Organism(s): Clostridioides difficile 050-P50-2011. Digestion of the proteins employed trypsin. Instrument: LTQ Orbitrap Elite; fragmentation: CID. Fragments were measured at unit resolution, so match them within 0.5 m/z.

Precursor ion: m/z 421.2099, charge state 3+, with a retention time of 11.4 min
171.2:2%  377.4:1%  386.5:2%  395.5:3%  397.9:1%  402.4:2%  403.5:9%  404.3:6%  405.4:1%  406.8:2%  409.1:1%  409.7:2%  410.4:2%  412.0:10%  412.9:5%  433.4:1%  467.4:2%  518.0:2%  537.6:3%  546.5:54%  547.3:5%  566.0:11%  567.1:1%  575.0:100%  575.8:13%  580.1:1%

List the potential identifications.
LGGTDRNDTNAK
How sure: firm

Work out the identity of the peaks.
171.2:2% [b2]  377.4:1% [unassigned]  386.5:2% [unassigned]  395.5:3% [unassigned]  397.9:1% [unassigned]  402.4:2% [unassigned]  403.5:9% [unassigned]  404.3:6% [unassigned]  405.4:1% [unassigned]  406.8:2% [unassigned]  409.1:1% [unassigned]  409.7:2% [y7^2+]  410.4:2% [unassigned]  412.0:10% [unassigned]  412.9:5% [unassigned]  433.4:1% [unassigned]  467.4:2% [y8^2+]  518.0:2% [y9^2+]  537.6:3% [unassigned]  546.5:54% [y10^2+]  547.3:5% [unassigned]  566.0:11% [y11-H2O^2+]  567.1:1% [unassigned]  575.0:100% [y11^2+]  575.8:13% [unassigned]  580.1:1% [unassigned]

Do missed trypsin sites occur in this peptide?
1 left uncut: after R6.

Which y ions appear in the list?
y7, y8, y9, y10 and y11.

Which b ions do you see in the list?
b2.